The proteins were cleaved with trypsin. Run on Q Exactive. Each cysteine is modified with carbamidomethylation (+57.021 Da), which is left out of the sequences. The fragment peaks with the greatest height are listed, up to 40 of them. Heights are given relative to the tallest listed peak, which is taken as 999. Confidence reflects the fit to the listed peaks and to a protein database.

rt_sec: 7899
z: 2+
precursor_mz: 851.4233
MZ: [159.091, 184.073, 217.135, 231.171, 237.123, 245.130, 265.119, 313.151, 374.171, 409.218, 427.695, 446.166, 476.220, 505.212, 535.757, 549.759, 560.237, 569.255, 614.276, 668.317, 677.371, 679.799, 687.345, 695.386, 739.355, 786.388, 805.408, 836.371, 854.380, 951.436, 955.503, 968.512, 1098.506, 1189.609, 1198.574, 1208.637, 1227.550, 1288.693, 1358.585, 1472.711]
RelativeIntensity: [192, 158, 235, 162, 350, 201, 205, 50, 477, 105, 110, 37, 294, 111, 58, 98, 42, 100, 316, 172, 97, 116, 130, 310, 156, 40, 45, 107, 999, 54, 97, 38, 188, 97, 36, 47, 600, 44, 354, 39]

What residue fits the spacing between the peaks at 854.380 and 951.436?
For a gap of 97.056, the match is proline (P), with residue mass 97.053.

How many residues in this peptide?
It has 15 residues.

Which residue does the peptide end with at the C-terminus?
L/I (leucine or isoleucine).

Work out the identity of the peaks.
ion	m/z
internal PF-CO	217.135
y2	231.171
internal PF	245.130
internal PFE	374.171
b4	409.218
b8²⁺	427.695
b9²⁺	476.220
internal PFEM	505.212
b10²⁺	549.759
b5	569.255
b11²⁺	614.276
b6	668.317
b12²⁺	679.799
b7	739.355
b8-H2O	836.371
b8	854.380
b9	951.436
b10	1098.506
b11	1227.550
b12	1358.585

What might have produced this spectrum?
THGICVADPFEMIVL
Estimated confidence: 0.99
Alternative assignments: none in contention

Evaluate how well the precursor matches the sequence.
Theory gives m/z 851.4206; the error is then +3.2 ppm.

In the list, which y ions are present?
y2.

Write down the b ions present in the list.
b4, b5, b6, b7, b8, b9, b10, b11 and b12.